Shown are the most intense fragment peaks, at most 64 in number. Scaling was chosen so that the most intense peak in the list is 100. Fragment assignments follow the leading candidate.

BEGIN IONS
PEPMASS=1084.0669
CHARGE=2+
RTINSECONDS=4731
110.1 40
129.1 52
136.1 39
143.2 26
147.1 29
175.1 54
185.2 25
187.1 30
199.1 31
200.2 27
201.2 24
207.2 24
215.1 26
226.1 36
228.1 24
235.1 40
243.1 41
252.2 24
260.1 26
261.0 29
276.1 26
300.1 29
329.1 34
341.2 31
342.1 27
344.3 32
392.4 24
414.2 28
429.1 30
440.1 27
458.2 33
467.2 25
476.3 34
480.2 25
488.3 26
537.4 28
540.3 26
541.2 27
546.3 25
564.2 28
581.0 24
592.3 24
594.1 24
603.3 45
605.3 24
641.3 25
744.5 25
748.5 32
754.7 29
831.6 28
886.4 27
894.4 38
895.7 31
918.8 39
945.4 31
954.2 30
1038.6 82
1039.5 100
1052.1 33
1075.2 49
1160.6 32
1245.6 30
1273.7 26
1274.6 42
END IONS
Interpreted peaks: 175.1 y1; 276.1 y2; 831.6 y7; 1160.6 y10; 581.0 y10 2+; 1273.7 y11; 187.1 b2; 300.1 b3; 603.3 b6; 894.4 b9; 1075.2 p-H2O 2+; 110.1 imm H
Possible identities:
#1 DALMATHPGLTVELVPM[+15.9949]VTR, moderate
#2 DALM[+15.9949]ATHPGLTVELVPMVTR, very low
The fragments leave the site open.
Observed mass: 2166.119 Da

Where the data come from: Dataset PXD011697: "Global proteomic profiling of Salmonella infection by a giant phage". The material is from Salmonella phage SPN3US. Experimental condition: material: cells; medium: M9CA medium with glucose. The protein sample was treated with trypsin for digestion. MS instrument: Orbitrap Fusion Lumos. Expect fragment mass errors of up to 0.5 m/z.